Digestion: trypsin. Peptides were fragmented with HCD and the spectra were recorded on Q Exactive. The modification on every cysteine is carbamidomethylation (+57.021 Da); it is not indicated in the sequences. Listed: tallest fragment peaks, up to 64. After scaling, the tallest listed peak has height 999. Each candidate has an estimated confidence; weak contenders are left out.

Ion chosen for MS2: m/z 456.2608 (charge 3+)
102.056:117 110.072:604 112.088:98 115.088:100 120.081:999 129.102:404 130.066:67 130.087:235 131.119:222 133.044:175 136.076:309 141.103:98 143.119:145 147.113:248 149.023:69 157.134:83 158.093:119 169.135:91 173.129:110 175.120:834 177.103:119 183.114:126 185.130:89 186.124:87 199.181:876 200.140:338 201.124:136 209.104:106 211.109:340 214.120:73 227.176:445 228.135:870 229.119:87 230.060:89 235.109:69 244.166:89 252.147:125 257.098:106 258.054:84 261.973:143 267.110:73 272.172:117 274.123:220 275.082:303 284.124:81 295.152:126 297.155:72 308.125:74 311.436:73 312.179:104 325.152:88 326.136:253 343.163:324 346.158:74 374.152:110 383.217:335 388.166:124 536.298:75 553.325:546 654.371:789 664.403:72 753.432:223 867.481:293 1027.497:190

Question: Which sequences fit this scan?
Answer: LIICNVTGIAHR
Confidence: confident

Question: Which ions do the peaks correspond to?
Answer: [(110.072, "immonium H"), (112.088, "immonium R-NH3"), (133.044, "immonium C(cam)"), (158.093, "y1-NH3"), (175.120, "y1"), (199.181, "a2"), (227.176, "b2"), (295.152, "y2-NH3"), (312.179, "y2"), (374.152, "int(CNV)"), (383.217, "y3"), (388.166, "int(ICN)"), (536.298, "y5-NH3"), (553.325, "y5"), (654.371, "y6"), (753.432, "y7"), (867.481, "y8")]

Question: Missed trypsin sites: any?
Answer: No, none.